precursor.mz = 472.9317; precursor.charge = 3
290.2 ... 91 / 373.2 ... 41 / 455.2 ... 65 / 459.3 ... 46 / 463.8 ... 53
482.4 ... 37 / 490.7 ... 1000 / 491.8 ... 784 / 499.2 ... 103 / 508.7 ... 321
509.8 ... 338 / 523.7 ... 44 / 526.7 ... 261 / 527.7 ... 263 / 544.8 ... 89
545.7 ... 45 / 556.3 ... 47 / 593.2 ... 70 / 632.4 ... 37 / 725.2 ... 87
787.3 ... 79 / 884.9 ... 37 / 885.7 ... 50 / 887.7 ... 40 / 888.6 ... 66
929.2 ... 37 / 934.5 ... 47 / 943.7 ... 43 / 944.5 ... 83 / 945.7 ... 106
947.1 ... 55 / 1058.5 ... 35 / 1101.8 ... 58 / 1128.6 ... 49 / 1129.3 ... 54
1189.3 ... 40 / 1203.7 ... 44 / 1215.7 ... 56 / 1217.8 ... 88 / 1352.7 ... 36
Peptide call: KGSDKRPTLTDAK
Posterior probability: 90%
Modifications: none | Formula: C59H105N19O21 | Calculated mass: 1415.7732 Da | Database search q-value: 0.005
Fragment ions: [(290.2, "c3"), (632.4, "z6"), (885.7, "z8"), (1101.8, "c10"), (1128.6, "z10"), (1215.7, "z11")]

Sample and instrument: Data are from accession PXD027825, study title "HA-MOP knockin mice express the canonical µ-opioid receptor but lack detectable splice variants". Sample origin: Mus musculus. Recorded for this sample: material: brain HA immunoprecipitate, HA-MOP gel band; genotype: HA-MOP knock-in (HA-tagged Oprm1); treatment: morphine; dose: 30 mg/kg i.p; time: 30 min; extract: anti-HA immunoprecipitation, in-gel tryptic digest. Proteolysis: trypsin. Fragment spectra were generated by ETD and measured on LTQ Orbitrap Velos. Expect fragment mass errors of up to 0.5 m/z.